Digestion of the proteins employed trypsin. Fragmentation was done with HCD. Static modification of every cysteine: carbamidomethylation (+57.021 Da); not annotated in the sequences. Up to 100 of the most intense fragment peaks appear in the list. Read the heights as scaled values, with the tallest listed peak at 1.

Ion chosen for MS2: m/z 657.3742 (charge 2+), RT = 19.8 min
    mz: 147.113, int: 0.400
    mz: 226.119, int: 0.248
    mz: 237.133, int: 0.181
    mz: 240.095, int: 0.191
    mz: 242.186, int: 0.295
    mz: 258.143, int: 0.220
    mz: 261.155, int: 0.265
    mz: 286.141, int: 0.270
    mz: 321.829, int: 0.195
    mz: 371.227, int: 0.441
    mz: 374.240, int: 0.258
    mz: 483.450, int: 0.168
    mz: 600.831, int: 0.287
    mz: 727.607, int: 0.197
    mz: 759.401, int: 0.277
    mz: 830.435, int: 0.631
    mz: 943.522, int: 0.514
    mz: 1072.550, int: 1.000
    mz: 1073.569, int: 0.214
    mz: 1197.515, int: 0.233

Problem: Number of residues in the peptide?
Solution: A total of 11 residues.

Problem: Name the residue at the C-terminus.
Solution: Lysine, K.

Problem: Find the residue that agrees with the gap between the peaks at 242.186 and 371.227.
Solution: They sit 129.041 apart, and that matches glutamate (E) (residue mass 129.043).

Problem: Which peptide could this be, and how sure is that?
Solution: LKELAEQQLNK
Probability correct: 0.99

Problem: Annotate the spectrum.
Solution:
m/z 147.113: y1
m/z 242.186: b2
m/z 258.143: int KE
m/z 261.155: y2
m/z 371.227: b3
m/z 374.240: y3
m/z 600.831: y10++
m/z 759.401: y6
m/z 830.435: y7
m/z 943.522: y8
m/z 1072.550: y9

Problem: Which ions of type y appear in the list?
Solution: y1, y2, y3, y6, y7, y8, y9 and y10.

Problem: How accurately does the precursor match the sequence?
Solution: The error is -0.9 ppm relative to the theoretical m/z of 657.3748.

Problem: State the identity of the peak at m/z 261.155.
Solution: The annotation at m/z 261.155 is y2, which stands for the last 2 residues (NK), charge 1+.